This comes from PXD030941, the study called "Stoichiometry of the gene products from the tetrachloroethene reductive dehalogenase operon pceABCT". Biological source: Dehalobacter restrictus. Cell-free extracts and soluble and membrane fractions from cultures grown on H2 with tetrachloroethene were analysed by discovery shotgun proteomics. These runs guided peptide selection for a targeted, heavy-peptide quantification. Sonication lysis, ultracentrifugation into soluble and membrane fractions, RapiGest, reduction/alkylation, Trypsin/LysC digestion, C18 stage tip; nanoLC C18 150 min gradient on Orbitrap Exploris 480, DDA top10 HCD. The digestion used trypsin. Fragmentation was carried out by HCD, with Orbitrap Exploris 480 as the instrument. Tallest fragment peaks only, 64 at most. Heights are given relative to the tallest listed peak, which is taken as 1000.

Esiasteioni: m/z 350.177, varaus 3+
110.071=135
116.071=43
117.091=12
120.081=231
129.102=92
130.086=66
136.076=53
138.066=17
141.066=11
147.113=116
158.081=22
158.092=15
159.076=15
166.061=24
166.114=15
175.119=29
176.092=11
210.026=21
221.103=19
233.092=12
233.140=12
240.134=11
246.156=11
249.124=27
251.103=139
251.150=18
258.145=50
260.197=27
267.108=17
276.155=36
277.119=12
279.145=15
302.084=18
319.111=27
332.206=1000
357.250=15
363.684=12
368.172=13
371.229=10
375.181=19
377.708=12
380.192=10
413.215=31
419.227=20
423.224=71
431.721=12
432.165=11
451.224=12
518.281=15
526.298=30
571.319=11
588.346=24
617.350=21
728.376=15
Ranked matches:
1. FM(ox)HVEELK (99%)
Modified residues: oxidation on M2 | Formula: C47H73N11O14S | Monoisotopic mass: 1047.5059 Da | Explained intensity: 28% | Bond coverage: 6 of 7 | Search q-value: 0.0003 | Protein match: UDP-N-acetylglucosamine 1-carboxyvinyltransferase (murA, A0A857DKA5) | Residues: 331-338 | Precursor neutral mass: 1047.509 Da
Interpreted peaks:
110.071: imm. H
120.081: imm. F
129.102: y1-H2O
130.086: y1-NH3
147.113: y1
260.197: y2
368.172: b3-CH4SO
371.229: y3-H2O
377.708: y6++
419.227: y7-CH4SO++
432.165: b3
451.224: y7++
518.281: y4
617.350: y5